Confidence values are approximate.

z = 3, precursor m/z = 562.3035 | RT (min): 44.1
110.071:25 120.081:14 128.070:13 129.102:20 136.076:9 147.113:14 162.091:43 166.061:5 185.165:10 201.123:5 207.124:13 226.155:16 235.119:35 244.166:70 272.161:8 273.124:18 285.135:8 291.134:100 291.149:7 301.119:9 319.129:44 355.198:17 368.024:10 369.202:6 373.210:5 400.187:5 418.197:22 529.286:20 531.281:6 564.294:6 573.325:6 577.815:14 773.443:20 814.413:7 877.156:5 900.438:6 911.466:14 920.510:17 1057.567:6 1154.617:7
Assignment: [+26.0157]-EYVLPHFSISIEPK 0.85
Modified residues: an acetaldehyde adduct on the N-terminus
Theoretical neutral mass: 1683.8872 Da
Backbone bonds with an ion: 10 of 13
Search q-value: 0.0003
Order not shown by the fragments: E1-Y2, S8-I9, S10-I11
Fragment ions:
a2	291.134
y2	244.166
b2	319.129
int(PH)	235.119
immonium H	110.071
b3	418.197
y1-H2O	129.102
y9 2+	529.286
y7	773.443
y8	920.510
y3-H2O	355.198
y2-H2O	226.155
y10 2+	577.815
immonium F	120.081
y1	147.113
int(PH-CO)	207.124
a1	128.070
b2-H2O	301.119
immonium Y	136.076
int(HF)	285.135
y10	1154.617
y5	573.325
y9	1057.567
b4	531.281
b3-H2O	400.187
int(SI)	201.123
y3	373.210

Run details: Enzyme used for proteolysis: trypsin. The experiment used Q Exactive as its mass spectrometer.